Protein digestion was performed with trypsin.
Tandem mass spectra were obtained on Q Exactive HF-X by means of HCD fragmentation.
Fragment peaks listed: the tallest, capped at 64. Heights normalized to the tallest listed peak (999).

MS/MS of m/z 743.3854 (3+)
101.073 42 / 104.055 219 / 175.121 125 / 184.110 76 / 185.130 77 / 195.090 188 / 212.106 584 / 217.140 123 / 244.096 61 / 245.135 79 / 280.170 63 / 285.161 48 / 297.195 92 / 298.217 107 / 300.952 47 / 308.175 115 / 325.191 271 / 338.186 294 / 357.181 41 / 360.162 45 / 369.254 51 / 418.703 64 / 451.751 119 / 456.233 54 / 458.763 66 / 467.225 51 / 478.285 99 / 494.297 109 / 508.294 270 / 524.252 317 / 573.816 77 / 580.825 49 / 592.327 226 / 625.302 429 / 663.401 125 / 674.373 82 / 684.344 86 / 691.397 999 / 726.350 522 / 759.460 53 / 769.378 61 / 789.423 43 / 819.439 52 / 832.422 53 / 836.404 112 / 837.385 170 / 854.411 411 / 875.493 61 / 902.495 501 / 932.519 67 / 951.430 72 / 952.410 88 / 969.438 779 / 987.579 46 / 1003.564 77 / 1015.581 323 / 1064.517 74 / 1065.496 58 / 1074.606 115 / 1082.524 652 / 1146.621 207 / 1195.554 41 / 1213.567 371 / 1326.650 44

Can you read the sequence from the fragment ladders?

Neutral precursor mass: 2227.134 Da, from m/z 743.3854 at charge 3+.

Reading the y ions from the C-terminus, with water plus a proton (19.018) as the start:
y1 175.121: +156.103 = R
y2 338.186: +163.065 = Y
y ion 524.252: +186.066 = a gap that may be W, or A + D, or E + G (this step gives no order)
y ion 625.302: +101.050 = T
y ion 726.350: +101.048 = T
y ion 854.411: +128.061 = Q
y ion 969.438: +115.027 = D
y ion 1082.524: +113.086 = L/I
y ion 1213.567: +131.043 = M
y ion 1326.650: +113.083 = L/I
Final y -> MH+: 901.49 = an unassigned stretch

b ladder as read from the N-terminus, with a proton (1.007) as the base:
b2 195.090: +194.083 = a gap that may be G + H (this step gives no order)
b3 308.175: +113.085 = L/I
b5 478.285: +170.110 = a gap that may be A + V, or G + L/I (this step gives no order)
b6 592.327: +114.042 = N
b7 691.397: +99.070 = V
b9 902.495: +211.098 = a gap that may be N + P (this step gives no order)
b10 1015.581: +113.086 = L/I
b11 1146.621: +131.040 = M

So far the sequence reads <194.083>L<170.110>NV<211.098>LMLDQTT<186.066>YR, with masses in place of the unread parts. I and L are not distinguished.

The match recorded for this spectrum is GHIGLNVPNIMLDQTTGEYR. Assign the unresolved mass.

The gap of 194.083 is GH, calculated 194.080.
The gap of 170.110 is GL, calculated 170.106.
The gap of 211.098 is PN, calculated 211.096.
The gap of 186.066 is GE, calculated 186.064.
Its calculated mass is 2227.106 Da, and the precursor gives 2227.134.

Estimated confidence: secure, 99%
Assignments:
175.121: y1
338.186: y2
524.252: y4
625.302: y5
726.350: y6
854.411: y7
969.438: y8
1082.524: y9
1213.567: y10
1326.650: y11
769.378: y13 2+
195.090: b2
308.175: b3
478.285: b5
592.327: b6
691.397: b7
902.495: b9
451.751: b9 2+
1015.581: b10
508.294: b10 2+
1146.621: b11
573.816: b11 2+
836.404: y7-H2O
837.385: y7-NH3
418.703: y7-H2O 2+
951.430: y8-H2O
952.410: y8-NH3
1064.517: y9-H2O
1065.496: y9-NH3
1195.554: y10-H2O
674.373: b7-NH3
663.401: a7
987.579: a10
184.110: int. PN-CO
212.106: int. PN
217.140: int. IM-CO
244.096: int. DQ
245.135: int. IM
285.161: int. GLN
325.191: int. PNI
357.181: int. LDQ
360.162: int. MLD
456.233: int. PNIM
684.344: int. PNIMLD
101.073: immonium Q
104.055: immonium M